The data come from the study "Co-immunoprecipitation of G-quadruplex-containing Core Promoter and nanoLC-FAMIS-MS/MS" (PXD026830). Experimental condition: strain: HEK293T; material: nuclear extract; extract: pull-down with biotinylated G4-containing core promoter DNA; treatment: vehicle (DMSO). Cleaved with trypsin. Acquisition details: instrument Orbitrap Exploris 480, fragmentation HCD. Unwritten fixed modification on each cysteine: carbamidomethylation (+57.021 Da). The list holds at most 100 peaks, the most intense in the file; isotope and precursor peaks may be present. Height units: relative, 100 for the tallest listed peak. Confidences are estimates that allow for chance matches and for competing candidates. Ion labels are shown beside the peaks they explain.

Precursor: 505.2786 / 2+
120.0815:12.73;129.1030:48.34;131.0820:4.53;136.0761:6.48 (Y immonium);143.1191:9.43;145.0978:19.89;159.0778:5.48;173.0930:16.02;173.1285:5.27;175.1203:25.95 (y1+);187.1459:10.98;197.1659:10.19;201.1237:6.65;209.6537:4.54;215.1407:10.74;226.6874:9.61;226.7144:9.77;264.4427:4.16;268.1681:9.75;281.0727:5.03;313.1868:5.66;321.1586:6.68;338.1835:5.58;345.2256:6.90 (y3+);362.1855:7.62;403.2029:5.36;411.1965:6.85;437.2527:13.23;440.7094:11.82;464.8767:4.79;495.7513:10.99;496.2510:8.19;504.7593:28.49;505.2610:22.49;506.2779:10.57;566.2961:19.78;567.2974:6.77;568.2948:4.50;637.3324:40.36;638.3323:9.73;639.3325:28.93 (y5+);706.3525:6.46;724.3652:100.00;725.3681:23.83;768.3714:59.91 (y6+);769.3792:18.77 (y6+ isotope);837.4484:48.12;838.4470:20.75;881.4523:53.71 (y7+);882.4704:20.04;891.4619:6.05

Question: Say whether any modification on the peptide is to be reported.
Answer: No, none.

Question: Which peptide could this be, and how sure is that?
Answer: KLEMYGIR [99%]
Probably mixed in: ATLSAEVYR/2 at m/z 505.27, with 173.0930 b2+; 338.1835 y2+; 437.2527 y3+; 566.2961 y4+; 637.3324 y5+; 724.3652 y6+; 837.4484 y7+